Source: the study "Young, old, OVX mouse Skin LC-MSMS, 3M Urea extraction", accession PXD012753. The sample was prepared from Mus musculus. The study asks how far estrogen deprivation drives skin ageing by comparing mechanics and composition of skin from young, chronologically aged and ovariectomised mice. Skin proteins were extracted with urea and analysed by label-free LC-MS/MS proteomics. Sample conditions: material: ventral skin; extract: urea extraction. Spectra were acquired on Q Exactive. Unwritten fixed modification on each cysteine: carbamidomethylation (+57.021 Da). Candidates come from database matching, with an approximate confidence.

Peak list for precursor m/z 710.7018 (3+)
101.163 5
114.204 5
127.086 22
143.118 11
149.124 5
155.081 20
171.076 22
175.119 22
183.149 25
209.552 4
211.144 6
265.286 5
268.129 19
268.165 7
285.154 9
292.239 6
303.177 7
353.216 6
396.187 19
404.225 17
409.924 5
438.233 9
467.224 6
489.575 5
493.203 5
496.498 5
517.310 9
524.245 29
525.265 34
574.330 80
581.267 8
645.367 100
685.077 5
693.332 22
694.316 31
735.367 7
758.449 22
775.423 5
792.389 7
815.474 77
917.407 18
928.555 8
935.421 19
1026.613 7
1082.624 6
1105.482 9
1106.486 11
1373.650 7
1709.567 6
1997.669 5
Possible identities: {"GP[Oxidation]PGAQGP[Oxidation]PGSP[Oxidation]GPLGIAGLTGAR": "35%", "GPP[Oxidation]GAQGP[Oxidation]PGSP[Oxidation]GPLGIAGLTGAR": "30%", "GP[Oxidation]PGAQGPP[Oxidation]GSP[Oxidation]GPLGIAGLTGAR": "15%", "GPP[Oxidation]GAQGPP[Oxidation]GSP[Oxidation]GPLGIAGLTGAR": "10%"}
The fragments leave the site open.
From protein: Collagen alpha-1(III) chain (Col3a1, P08121) | Protein's organism: Mus musculus
Ion assignments, assuming the first: 127.086: int(PG-CO) | 155.081: int(PG) | 171.076: b2 | 175.119: y1 | 183.149: int(PL-CO) | 211.144: int(PL) | 268.129: b3 | 268.165: int(GPL) | 303.177: y3 | 396.187: b5 | 404.225: y4 | 438.233: int(P[Oxidation]GPLG) | 467.224: int(P[Oxidation]PGAQ) | 517.310: y5 | 524.245: b6 | 574.330: y6 | 581.267: b7 | 645.367: y7 | 694.316: b8 | 758.449: y8 | 775.423: y17(2+) | 815.474: y9 | 917.407: b11-H2O | 928.555: y10 | 935.421: b11 | 1082.624: y12 | 1105.482: b13 | 1106.486: b13 iso1